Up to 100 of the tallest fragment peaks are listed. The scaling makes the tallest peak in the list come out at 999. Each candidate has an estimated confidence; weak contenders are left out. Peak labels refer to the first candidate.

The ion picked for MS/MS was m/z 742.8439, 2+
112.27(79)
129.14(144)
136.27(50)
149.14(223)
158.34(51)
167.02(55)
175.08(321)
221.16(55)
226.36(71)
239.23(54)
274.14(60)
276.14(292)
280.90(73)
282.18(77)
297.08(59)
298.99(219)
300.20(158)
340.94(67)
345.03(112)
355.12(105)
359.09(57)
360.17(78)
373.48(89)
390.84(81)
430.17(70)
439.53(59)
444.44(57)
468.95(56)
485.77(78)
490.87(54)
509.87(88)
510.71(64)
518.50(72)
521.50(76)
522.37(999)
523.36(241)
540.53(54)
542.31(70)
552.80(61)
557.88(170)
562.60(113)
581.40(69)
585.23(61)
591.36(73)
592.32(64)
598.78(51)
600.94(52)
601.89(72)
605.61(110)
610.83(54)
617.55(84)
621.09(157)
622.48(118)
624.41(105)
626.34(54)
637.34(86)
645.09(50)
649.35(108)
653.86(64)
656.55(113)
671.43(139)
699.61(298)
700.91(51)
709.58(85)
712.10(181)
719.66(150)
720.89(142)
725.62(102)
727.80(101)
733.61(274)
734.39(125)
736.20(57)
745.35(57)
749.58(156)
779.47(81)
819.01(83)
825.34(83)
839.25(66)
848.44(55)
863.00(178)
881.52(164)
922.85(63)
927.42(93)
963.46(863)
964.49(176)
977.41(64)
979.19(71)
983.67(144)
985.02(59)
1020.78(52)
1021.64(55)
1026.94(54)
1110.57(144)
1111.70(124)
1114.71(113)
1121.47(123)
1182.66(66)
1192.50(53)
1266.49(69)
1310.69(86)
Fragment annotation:
y1	175.08
b3 or y2	276.14
b5-H2O	430.17
y4	522.37
y4 13C	523.36
y10^2 or b11^2	605.61
y5	637.34
y12^2	699.61
b8	848.44
y7	881.52
b9	963.46
b9 13C	964.49
b10	1110.57
b10 13C	1111.70
b12	1310.69
Proposed sequence: SGMATRDEDFVTR (confidence 99%)
PTMs: none | Monoisotopic mass: 1483.6725 Da | Mass error: +0.5 ppm | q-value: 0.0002 | Source protein: DNA gyrase subunit A (gyrA, A0A1P8QMZ6) | Species: Methylorubrum extorquens | Precursor neutral mass: 1483.673 Da | Order not fixed by the main ion series: G2-R6, D7-E8, V11-T12

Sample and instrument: Organism of origin: Methylorubrum extorquens PA1. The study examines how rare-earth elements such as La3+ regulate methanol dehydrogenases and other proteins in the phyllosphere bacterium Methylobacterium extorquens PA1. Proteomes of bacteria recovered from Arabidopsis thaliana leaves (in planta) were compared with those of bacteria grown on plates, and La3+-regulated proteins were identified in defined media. Proteins were digested with trypsin. MS/MS on Orbitrap Fusion, fragmentation by HCD. Fragment masses are of low resolution, good to about 0.5 m/z.